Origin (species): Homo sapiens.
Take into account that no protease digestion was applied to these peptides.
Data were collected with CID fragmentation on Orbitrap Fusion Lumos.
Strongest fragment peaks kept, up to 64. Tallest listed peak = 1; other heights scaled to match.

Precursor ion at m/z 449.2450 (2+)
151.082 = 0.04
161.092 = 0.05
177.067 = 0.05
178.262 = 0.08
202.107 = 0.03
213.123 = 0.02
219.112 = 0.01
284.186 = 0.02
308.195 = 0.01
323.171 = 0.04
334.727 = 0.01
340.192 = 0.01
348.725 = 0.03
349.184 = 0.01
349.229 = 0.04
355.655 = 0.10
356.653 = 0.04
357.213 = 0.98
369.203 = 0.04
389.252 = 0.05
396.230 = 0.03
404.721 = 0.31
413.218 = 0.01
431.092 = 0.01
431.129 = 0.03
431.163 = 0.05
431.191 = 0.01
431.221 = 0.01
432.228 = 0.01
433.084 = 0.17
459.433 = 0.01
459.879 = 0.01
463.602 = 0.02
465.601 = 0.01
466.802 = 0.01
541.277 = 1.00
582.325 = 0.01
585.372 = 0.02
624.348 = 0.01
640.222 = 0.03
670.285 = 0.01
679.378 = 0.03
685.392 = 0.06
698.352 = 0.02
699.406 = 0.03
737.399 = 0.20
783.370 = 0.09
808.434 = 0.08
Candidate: FAPPQPVAA, probability 0.99
Mods: none | Error: -0.2 ppm | Share of listed intensity explained: 61% | Source protein: mRNA decay activator protein ZFP36 (ZFP36, P26651) | Location: 304-312 | Taxon: Homo sapiens | Observed mass: 896.475 Da | Order not shown by the fragments: F1-A2, P6-V7
Fragment annotation:
151.082 = 0.04 none
161.092 = 0.05 y(2)
177.067 = 0.05 none
178.262 = 0.08 none
202.107 = 0.03 none
213.123 = 0.02 none
219.112 = 0.01 b(2)
284.186 = 0.02 none
308.195 = 0.01 none
323.171 = 0.04 internal-PPQ
334.727 = 0.01 none
340.192 = 0.01 none
348.725 = 0.03 none
349.184 = 0.01 none
349.229 = 0.04 none
355.655 = 0.10 none
356.653 = 0.04 none
357.213 = 0.98 y(4)
369.203 = 0.04 none
389.252 = 0.05 none
396.230 = 0.03 none
404.721 = 0.31 none
413.218 = 0.01 b(4)
431.092 = 0.01 none
431.129 = 0.03 none
431.163 = 0.05 none
431.191 = 0.01 none
431.221 = 0.01 none
432.228 = 0.01 none
433.084 = 0.17 none
459.433 = 0.01 none
459.879 = 0.01 none
463.602 = 0.02 none
465.601 = 0.01 none
466.802 = 0.01 none
541.277 = 1.00 b(5)
582.325 = 0.01 y(6)
585.372 = 0.02 none
624.348 = 0.01 none
640.222 = 0.03 none
670.285 = 0.01 none
679.378 = 0.03 y(7)
685.392 = 0.06 none
698.352 = 0.02 none
699.406 = 0.03 none
737.399 = 0.20 b(7)
783.370 = 0.09 none
808.434 = 0.08 b(8)